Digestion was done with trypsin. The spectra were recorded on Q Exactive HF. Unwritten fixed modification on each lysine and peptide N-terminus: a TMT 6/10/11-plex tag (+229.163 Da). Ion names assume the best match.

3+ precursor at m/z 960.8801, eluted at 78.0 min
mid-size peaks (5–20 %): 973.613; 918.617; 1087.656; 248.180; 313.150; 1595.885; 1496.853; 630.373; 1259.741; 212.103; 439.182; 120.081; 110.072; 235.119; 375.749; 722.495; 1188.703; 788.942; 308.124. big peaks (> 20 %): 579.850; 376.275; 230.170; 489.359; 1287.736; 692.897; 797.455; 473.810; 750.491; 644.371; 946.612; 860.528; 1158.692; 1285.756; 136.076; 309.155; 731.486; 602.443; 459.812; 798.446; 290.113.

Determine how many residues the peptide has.
Its length is 19 residues.

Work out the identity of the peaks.
* 376.275 = y1 +K
* 489.359 = y2 +L
* 602.443 = y3 +I
* 731.486 = y4 +E
* 860.528 = y5 +E
* 973.613 = y6 +I
* 1087.656 = y7 +N
* 1188.703 = y8 +T
* 1285.756 = y9 +P
* 1496.853 = y11 +PN
* 797.455 = y12++ +P
* 750.491 = b2 +YK
* 375.749 = b2++
* 946.612 = b4 +PV
* 473.810 = b4++
* 1158.692 = b6 +PD
* 579.850 = b6++
* 1287.736 = b7 +E
* 644.371 = b7++
* 692.897 = b8++ +P
* 1595.885 = b10 +PN
* 798.446 = b10++
* 788.942 = y12-NH3++
* 722.495 = a2
* 918.617 = a4
* 1259.741 = a7
* 212.103 = internal-PN
* 309.155 = internal-PPN
* 313.150 = internal-NPT
* 439.182 = internal-PDEP
* 136.076 = immonium Y
* 230.170 = tag ion

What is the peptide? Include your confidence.
YKPVPDEPPNPTNIEEILK
Certainty: 0.99
Alternative assignments: none in contention

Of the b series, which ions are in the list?
b2, b4, b6, b7, b8 and b10.

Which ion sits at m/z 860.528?
The ion observed at m/z 860.528 is y5. It represents the last 5 residues (EEILK), charge 1+.